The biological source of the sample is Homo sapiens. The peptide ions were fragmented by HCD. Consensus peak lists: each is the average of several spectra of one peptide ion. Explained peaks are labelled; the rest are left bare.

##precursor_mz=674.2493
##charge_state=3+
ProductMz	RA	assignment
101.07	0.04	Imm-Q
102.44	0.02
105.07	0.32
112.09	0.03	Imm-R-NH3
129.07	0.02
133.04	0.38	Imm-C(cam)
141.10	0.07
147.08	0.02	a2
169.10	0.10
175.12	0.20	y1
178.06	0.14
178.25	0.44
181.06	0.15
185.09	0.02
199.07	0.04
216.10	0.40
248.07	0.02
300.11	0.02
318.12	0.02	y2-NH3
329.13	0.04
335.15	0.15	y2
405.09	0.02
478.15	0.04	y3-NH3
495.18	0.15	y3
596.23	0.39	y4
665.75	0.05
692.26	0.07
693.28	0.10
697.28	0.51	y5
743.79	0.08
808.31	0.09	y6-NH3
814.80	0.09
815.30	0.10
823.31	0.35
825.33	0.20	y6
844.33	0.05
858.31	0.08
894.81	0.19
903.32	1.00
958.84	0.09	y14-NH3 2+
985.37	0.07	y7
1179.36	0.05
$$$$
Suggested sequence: SSC(cam)C(cam)RPQC(cam)C(cam)QTTC(cam)C(cam)R, 99%
Formula: C71H121N29O28S6 | Theoretical neutral mass: 2019.7260 Da | Protein: Keratin-associated protein 4-4 (KRTAP4-4, Q9BYR3) | Organism: Homo sapiens | Residues whose order the peaks leave open: S1-C8